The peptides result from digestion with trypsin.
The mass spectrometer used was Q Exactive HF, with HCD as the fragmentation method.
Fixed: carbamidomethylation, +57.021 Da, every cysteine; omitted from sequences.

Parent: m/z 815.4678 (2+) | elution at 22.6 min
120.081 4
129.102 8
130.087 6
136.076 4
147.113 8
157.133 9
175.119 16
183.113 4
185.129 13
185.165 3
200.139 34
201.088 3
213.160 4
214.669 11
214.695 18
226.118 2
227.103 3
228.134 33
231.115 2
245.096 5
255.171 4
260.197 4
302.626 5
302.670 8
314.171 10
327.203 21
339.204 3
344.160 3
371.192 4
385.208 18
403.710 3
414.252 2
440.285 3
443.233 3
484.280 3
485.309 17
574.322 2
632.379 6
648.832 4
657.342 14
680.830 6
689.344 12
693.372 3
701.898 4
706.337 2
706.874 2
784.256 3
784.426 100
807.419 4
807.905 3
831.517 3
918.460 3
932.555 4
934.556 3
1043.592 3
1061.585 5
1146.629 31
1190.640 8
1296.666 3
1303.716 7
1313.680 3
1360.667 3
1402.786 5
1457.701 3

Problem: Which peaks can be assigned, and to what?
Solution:
147.11 → y1 +K
260.20 → y2 +L
485.31 → y4 +PQ
632.38 → y5 +F
831.52 → y7 +AK
932.56 → y8 +T
1061.59 → y9 +E
1190.64 → y10 +E
1303.72 → y11 +L
1402.79 → y12 +V
701.90 → y12^2
228.13 → b2 +NI
327.20 → b3 +V
440.29 → b4 +L
129.10 → y1-18
130.09 → y1-17
1043.59 → y9-18
200.14 → a2
339.20 → internal-PQL
120.08 → imm(F)

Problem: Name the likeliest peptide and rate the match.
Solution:
* NIVLEETAKFPQLK: confident

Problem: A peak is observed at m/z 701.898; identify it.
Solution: The signal at m/z 701.898 corresponds to y12^2, namely the last 12 residues (VLEETAKFPQLK), charge 2+.

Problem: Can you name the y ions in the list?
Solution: y1, y2, y4, y5, y7, y8, y9, y10, y11 and y12.

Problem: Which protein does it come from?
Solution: Sucrose-phosphatase (LOC100829936, I1H316), residues 105 to 118.

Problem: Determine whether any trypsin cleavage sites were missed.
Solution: 1 left uncut: after K9.